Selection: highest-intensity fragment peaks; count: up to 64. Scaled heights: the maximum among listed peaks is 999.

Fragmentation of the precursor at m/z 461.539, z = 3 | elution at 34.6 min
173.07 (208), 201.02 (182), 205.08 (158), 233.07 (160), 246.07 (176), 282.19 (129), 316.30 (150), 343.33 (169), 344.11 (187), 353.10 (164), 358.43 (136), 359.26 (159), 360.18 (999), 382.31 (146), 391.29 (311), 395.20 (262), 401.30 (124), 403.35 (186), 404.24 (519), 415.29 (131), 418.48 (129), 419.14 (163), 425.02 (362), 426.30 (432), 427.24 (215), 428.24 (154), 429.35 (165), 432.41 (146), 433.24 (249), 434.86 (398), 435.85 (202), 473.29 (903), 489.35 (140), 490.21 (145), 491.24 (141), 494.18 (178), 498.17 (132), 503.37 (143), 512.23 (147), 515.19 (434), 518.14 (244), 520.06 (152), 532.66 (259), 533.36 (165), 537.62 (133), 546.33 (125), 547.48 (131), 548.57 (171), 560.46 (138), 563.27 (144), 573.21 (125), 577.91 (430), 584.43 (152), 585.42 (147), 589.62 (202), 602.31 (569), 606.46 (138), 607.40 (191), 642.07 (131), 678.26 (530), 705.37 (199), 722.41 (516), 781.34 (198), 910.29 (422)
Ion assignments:
| m/z | ion |
|---|---|
| 246.07 | y2 |
| 353.10 | y6++ |
| 360.18 | y3 |
| 391.29 | b7++ |
| 434.86 | y7++ |
| 473.29 | y4 |
| 498.17 | b5-NH3 |
| 503.37 | b9-H2O++ |
| 512.23 | b9++ |
| 515.19 | b5 |
| 602.31 | y5 |
| 606.46 | y10++ |
| 678.26 | b6 |
| 705.37 | y6 |
| 781.34 | b7 |
| 910.29 | b8 |
Likeliest peptide: NGDIDYCELNAR (0.99)
Monoisotopic mass: 1381.5932 Da | Explained intensity: 38% | Bonds covered: 7 of 11 | Precursor neutral mass: 1381.595 Da | Order not shown by the fragments: N1-G2, D3-D5, A11-R12

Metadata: Species in the dataset: Mus musculus and Rattus norvegicus. The proteins were cleaved with trypsin. Method used for fragmentation: CID. Fragment m/z values are accurate only to about 0.5.